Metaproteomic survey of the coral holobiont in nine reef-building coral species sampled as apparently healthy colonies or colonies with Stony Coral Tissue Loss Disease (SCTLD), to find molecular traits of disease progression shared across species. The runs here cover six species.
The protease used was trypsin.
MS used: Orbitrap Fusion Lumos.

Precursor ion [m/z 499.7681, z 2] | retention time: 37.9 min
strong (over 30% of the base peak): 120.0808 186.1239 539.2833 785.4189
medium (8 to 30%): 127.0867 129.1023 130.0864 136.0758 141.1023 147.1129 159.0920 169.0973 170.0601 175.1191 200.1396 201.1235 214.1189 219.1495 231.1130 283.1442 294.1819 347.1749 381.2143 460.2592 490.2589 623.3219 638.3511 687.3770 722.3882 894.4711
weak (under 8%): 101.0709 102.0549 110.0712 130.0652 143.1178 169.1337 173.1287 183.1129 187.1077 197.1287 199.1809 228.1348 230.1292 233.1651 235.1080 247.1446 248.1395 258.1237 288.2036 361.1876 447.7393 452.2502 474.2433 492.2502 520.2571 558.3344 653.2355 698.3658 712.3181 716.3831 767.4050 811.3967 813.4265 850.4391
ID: NVFVSASFK
Probability correct: 99%
Modifications: none
Monoisotopic mass: 997.5233 Da
Explained intensity: 57%
Bonds covered: 7 of 8
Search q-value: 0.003
Observed mass: 997.522 Da
Termini: one end was not made by the enzyme
Ion assignments:
- imm F, 120.0808
- y1-H2O, 129.1023
- y1-NH3, 130.0864
- y1, 147.1129
- VS-H2O internal, 169.0973
- a2, 186.1239
- VS internal, 187.1077
- b2, 214.1189
- VF-CO internal, 219.1495
- SF internal, 235.1080
- VF internal, 247.1446
- y2, 294.1819
- b3, 361.1876
- y3, 381.2143
- y4, 452.2502
- b4, 460.2592
- y5, 539.2833
- y6, 638.3511
- y7-H2O, 767.4050
- y7, 785.4189